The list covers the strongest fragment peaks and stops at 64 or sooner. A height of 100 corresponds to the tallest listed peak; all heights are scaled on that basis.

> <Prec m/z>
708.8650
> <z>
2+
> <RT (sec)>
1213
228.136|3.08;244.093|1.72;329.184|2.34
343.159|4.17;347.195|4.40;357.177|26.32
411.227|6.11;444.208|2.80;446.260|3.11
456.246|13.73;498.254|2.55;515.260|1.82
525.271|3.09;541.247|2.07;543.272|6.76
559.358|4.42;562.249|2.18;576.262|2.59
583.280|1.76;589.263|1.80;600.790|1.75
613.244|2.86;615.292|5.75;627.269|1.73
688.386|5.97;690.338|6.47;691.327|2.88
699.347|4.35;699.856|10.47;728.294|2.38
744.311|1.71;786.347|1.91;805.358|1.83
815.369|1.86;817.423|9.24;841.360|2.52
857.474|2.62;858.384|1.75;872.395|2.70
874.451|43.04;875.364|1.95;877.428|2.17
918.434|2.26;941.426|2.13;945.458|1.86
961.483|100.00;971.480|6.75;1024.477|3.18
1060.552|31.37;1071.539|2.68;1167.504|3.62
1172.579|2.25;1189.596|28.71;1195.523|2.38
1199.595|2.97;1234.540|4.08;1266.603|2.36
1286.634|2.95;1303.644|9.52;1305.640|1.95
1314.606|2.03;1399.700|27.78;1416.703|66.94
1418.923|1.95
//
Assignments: 347.195 y3; 446.260 y4; 688.386 y6; 817.423 y7; 874.451 y8; 961.483 y9; 1060.552 y10; 1189.596 y11; 1303.644 y12; 228.136 b2; 357.177 b3; 456.246 b4; 543.272 b5; 858.384 b8; 971.480 b9; 1199.595 b11; 1172.579 y11-NH3; 525.271 b5-H2O; 583.280 b6-NH3; 841.360 b8-NH3; 329.184 a3; 699.856 p-H2O 2+; 244.093 int(NE); 343.159 int(NEV)
Sequence: LNEVSGEEIVEAK - very high, 99%
Modifications: none
Elemental formula: C60H101N15O24
Calculated monoisotopic mass: 1415.7144 Da
Explained intensity: 62%
Protein: Carbamoyl phosphate synthase arginine-specific large chain (L917_13803, W2KQE8)
Residues: 895-907
Organism: Phytophthora nicotianae
Precursor neutral mass: 1415.715 Da

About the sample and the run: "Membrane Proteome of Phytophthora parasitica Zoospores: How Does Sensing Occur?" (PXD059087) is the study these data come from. Source species: Phytophthora nicotianae. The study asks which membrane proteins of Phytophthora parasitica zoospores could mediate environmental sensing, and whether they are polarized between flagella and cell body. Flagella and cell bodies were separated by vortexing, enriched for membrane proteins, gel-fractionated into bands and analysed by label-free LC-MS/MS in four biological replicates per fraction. Flagella and cell bodies separated, membrane proteins enriched (Mem-PER kit), SDS-PAGE gel bands trypsin-digested, C18 desalted; nanoElute C18 Aurora column, timsTOF Pro, positive DDA-PASEF, PEAKS label-free quantification. Experimental condition: material: zoospore cell body membrane fraction; time: zoospore stage; medium: V8 liquid medium, then 2% water agar for 7 days, zoospores released in water; extract: membrane-enriched (Mem-PER), SDS-PAGE gel band in-gel tryptic digest. Protein digestion was performed with trypsin. Run on timsTOF Pro.